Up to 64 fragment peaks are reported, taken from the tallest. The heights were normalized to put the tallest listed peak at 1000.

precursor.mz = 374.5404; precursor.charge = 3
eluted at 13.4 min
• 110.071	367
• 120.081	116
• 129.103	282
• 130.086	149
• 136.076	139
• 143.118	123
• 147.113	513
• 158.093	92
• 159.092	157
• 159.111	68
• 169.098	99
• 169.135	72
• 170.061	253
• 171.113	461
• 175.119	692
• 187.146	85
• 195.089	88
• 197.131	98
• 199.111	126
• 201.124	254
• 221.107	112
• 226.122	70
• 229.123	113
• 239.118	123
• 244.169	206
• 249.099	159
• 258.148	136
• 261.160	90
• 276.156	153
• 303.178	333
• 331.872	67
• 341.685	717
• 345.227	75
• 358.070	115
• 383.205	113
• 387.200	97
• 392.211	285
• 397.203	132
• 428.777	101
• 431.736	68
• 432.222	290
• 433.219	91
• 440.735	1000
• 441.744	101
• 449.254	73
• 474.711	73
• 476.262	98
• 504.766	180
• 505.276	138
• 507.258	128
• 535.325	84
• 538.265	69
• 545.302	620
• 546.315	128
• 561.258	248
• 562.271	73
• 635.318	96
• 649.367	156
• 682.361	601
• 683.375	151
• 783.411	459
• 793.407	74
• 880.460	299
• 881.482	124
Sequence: IGAPTHLEQR
ID confidence: near certain
Modified residues: none | Chemical formula: C48H80N16O15 | Explained intensity: 54%
Assignments:
• 110.071	367 = Imm-H
• 120.081	116 = ?
• 129.103	282 = ?
• 130.086	149 = ?
• 136.076	139 = ?
• 143.118	123 = a2
• 147.113	513 = ?
• 158.093	92 = y1-NH3
• 159.092	157 = ?
• 159.111	68 = ?
• 169.098	99 = internal AP
• 169.135	72 = ?
• 170.061	253 = ?
• 171.113	461 = b2
• 175.119	692 = y1
• 187.146	85 = ?
• 195.089	88 = ?
• 197.131	98 = ?
• 199.111	126 = ?
• 201.124	254 = ?
• 221.107	112 = ?
• 226.122	70 = ?
• 229.123	113 = ?
• 239.118	123 = ?
• 244.169	206 = ?
• 249.099	159 = ?
• 258.148	136 = ?
• 261.160	90 = ?
• 276.156	153 = ?
• 303.178	333 = y2
• 331.872	67 = ?
• 341.685	717 = y5^2+
• 345.227	75 = ?
• 358.070	115 = ?
• 383.205	113 = y6-H2O^2+
• 387.200	97 = ?
• 392.211	285 = y6^2+
• 397.203	132 = ?
• 428.777	101 = ?
• 431.736	68 = y7-H2O^2+
• 432.222	290 = y3
• 433.219	91 = ?
• 440.735	1000 = y7^2+
• 441.744	101 = ?
• 449.254	73 = internal PTHL
• 474.711	73 = ?
• 476.262	98 = y8^2+
• 504.766	180 = y9^2+
• 505.276	138 = ?
• 507.258	128 = ?
• 535.325	84 = ?
• 538.265	69 = ?
• 545.302	620 = y4
• 546.315	128 = ?
• 561.258	248 = ?
• 562.271	73 = ?
• 635.318	96 = ?
• 649.367	156 = ?
• 682.361	601 = y5
• 683.375	151 = ?
• 783.411	459 = y6
• 793.407	74 = ?
• 880.460	299 = y7
• 881.482	124 = ?

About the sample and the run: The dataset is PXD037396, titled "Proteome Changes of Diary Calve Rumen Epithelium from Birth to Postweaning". The sample material stems from Bos taurus. Proteins were cut into peptides with trypsin. Fragment spectra were generated by HCD and measured on Q Exactive HF.